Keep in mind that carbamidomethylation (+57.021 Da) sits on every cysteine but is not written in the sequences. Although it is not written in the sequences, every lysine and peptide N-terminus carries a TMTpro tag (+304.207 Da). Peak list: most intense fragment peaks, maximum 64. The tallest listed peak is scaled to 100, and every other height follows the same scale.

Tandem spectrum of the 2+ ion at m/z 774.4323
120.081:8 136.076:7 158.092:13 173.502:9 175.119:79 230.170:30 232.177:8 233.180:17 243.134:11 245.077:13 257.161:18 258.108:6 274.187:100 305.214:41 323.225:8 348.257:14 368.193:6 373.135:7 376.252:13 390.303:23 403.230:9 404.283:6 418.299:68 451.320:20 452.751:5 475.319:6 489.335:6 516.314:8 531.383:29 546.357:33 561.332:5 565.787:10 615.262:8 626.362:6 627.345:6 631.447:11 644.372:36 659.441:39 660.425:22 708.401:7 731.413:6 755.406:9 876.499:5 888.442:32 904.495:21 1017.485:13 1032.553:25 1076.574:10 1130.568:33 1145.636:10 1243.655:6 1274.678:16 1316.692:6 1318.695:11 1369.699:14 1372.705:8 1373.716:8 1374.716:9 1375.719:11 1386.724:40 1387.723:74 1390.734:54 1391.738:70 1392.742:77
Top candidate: LLEDEQLEVR
Reliability: high, 99%
Calculated mass: 1546.8527 Da | Precursor mass error: -1.7 ppm | Cleavages seen: 8 of 9 | Protein match: Proteasome activator complex subunit 4 (Psme4, A0A0G2KAX0) | Location: 1715-1724 | Order taken from the database: D4-E5
Fragment ions:
120.081 8 ?
136.076 7 ?
158.092 13 y1-NH3
173.502 9 ?
175.119 79 y1
230.170 30 ?
232.177 8 ?
233.180 17 ?
243.134 11 LE internal
245.077 13 ED internal
257.161 18 y2-NH3
258.108 6 EQ internal
274.187 100 y2
305.214 41 whole tag
323.225 8 ?
348.257 14 ?
368.193 6 ?
373.135 7 DEQ internal
376.252 13 ?
390.303 23 a1
403.230 9 y3
404.283 6 ?
418.299 68 b1
451.320 20 ?
452.751 5 ?
475.319 6 ?
489.335 6 ?
516.314 8 y4
531.383 29 b2
546.357 33 ?
561.332 5 ?
565.787 10 y9++
615.262 8 ?
626.362 6 y5-H2O
627.345 6 y5-NH3
631.447 11 ?
644.372 36 y5
659.441 39 ?
660.425 22 b3
708.401 7 ?
731.413 6 ?
755.406 9 y6-H2O
876.499 5 a5
888.442 32 y7
904.495 21 b5
1017.485 13 y8
1032.553 25 b6
1076.574 10 ?
1130.568 33 y9
1145.636 10 b7
1243.655 6 ?
1274.678 16 b8
1316.692 6 ?
1318.695 11 ?
1369.699 14 ?
1372.705 8 ?
1373.716 8 ?
1374.716 9 ?
1375.719 11 ?
1386.724 40 ?
1387.723 74 ?
1390.734 54 ?
1391.738 70 ?
1392.742 77 ?

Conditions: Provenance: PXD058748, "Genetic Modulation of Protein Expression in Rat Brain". Sample species: Rattus norvegicus. Sample details: material: whole brain. Digestion: trypsin. Instrument and fragmentation method: Orbitrap Fusion, HCD.